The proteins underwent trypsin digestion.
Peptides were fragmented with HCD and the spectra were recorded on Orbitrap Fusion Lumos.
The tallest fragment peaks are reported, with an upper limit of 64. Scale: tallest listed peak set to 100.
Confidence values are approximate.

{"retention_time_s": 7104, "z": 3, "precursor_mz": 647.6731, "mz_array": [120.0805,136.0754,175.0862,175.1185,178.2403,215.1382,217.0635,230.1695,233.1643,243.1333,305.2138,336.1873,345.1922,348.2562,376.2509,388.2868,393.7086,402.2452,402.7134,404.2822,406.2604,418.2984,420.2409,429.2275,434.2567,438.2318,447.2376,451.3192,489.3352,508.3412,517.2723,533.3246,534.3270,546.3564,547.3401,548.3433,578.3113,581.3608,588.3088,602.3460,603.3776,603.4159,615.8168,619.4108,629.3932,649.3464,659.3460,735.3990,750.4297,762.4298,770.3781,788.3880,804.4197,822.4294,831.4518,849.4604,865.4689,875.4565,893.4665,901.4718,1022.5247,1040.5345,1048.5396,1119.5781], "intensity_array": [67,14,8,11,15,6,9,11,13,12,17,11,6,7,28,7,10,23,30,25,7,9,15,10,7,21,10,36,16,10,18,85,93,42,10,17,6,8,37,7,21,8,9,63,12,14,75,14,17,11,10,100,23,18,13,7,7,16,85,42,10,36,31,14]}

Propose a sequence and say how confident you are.
[TMTpro]-VEW[Oxidation]SAFLEAADNLR
Est. probability: 90%

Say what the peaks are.
Imm-F (120.0805), y1 (175.1185), internal LE-CO (215.1382), internal LE (243.1333), whole tag (305.2138), y3 (402.2452), b1 (404.2822), y4 (517.2723), b2 (533.3246), y5 (588.3088), y6 (659.3460), b3 (735.3990), y7-H2O (770.3781), y7 (788.3880), b4-H2O (804.4197), b4 (822.4294), a5 (865.4689), b5-H2O (875.4565), b5 (893.4665), y8 (901.4718), b6-H2O (1022.5247), b6 (1040.5345), y9 (1048.5396), y10 (1119.5781)

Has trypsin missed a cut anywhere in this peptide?
None present.

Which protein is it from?
Multifunctional methyltransferase subunit TRM112-like protein (TRMT112, Q9UI30), residues 49 to 62.

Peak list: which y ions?
y1, y3, y4, y5, y6, y7, y8, y9 and y10.